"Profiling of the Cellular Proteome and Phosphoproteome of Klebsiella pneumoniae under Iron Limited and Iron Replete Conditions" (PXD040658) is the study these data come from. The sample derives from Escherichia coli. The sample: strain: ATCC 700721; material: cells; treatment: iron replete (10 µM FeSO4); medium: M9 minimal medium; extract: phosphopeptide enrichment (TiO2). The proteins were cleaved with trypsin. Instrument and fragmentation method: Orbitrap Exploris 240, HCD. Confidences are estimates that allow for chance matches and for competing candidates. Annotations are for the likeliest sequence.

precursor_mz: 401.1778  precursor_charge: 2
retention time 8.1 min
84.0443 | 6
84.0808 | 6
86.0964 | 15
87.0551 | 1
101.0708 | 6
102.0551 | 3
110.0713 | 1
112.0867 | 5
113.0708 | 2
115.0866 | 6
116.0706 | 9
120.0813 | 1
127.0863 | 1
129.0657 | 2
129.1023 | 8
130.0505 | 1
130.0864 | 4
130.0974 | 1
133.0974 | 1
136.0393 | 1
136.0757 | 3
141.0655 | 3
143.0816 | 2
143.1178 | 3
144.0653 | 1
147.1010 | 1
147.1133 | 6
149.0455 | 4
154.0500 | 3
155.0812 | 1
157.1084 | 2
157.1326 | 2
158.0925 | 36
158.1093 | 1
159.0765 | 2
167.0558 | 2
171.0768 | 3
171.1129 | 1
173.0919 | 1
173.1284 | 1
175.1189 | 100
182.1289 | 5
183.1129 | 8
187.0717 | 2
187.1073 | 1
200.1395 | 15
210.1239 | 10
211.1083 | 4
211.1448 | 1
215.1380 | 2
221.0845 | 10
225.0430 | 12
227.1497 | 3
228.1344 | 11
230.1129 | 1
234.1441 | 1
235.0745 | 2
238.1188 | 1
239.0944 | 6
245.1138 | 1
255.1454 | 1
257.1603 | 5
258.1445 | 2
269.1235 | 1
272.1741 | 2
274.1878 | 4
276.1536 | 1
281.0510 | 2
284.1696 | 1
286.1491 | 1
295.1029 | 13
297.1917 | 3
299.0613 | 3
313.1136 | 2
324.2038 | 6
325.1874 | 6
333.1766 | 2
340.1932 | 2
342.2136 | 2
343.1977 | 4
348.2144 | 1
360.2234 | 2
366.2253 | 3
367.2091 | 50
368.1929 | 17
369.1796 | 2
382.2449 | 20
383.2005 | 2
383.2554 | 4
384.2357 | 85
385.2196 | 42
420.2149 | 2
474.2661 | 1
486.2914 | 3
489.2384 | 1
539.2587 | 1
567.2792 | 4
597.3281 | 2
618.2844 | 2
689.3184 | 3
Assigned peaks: 147.1133 (y1+ +K); 276.1536 (y2+ +E); 333.1766 (y3+ +G); 420.2149 (y4+ +S); 567.2792 (y5+ +F); 235.0745 (b2+ +SM(+15.99)); 129.1023 (y1-H2O+); 130.0864 (y1-NH3+); 258.1445 (y2-H2O+); 171.0768 (b2-CH4SO+); 369.1796 (p-CH4SO++); 84.0443 (immonium E-H2O); 84.0808 (immonium K-NH3); 102.0551 (immonium E); 120.0813 (immonium F)
Suggested sequence: SM(+15.99)FSGEK
ID confidence: probable
Competing matches: n/a
PTMs: oxidation on M2
Chemical formula: C33H52N8O13S
Theoretical neutral mass: 800.3375 Da
Matched intensity: 8%
Bond coverage: 5 of 6
From protein: Glucose-6-phosphate isomerase (pgi, P0A6T2)
Protein positions: 81-87
Taxon: Escherichia coli
Neutral mass: 800.341 Da